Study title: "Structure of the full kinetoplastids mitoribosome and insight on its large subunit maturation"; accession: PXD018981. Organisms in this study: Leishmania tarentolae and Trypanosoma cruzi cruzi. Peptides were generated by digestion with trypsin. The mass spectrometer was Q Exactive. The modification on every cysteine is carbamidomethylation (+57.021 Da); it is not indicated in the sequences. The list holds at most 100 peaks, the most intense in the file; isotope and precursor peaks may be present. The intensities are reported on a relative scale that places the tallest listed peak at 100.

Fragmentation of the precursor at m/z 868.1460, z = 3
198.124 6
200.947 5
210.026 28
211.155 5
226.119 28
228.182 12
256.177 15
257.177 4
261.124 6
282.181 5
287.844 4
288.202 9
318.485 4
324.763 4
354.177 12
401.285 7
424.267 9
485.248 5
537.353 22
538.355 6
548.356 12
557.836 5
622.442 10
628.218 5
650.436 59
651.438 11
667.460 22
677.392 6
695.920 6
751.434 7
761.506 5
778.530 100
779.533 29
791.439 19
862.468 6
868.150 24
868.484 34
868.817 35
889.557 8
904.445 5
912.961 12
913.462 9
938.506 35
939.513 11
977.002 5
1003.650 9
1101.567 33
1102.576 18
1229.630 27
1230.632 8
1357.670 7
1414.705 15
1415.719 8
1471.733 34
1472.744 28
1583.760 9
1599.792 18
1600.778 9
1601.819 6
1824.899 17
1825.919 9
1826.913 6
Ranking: {"RVPALLKPQQGGQQYFNEFLIR": "99%"}
Theoretical neutral mass: 2601.4180 Da | Precursor error: -0.7 ppm | Bonds covered: 16 of 21 | Precursor neutral mass: 2601.416 Da
Annotation: 288.202 is y2, 401.285 is y3, 548.356 is y4, 677.392 is y5, 791.439 is y6, 938.506 is y7, 1101.567 is y8, 1229.630 is y9, 1414.705 is y11, 1471.733 is y12, 1599.792 is y13, 1824.899 is y15, 912.961 is y15++, 977.002 is y16++, 256.177 is b2, 424.267 is b4, 537.353 is b5, 650.436 is b6, 778.530 is b7, 1003.650 is b9, 751.434 is b14++, 904.445 is y15-NH3++, 761.506 is b7-NH3, 557.836 is b10-NH3++, 228.182 is a2, 622.442 is a6, 862.468 is p-NH3+++, 868.150 is p+++, 198.124 is int(PQ-CO), 226.119 is int(PQ), 282.181 is int(PAL), 354.177 is int(PQQ), 257.177 is b2 isotope, 538.355 is b5 isotope, 651.438 is b6 isotope, 779.533 is b7 isotope, 868.484 is p+++ isotope, 868.817 is p+++ 2nd isotope, 913.462 is y15++ isotope, 939.513 is y7 isotope, 1102.576 is y8 isotope, 1230.632 is y9 isotope, 1415.719 is y11 isotope, 1472.744 is y12 isotope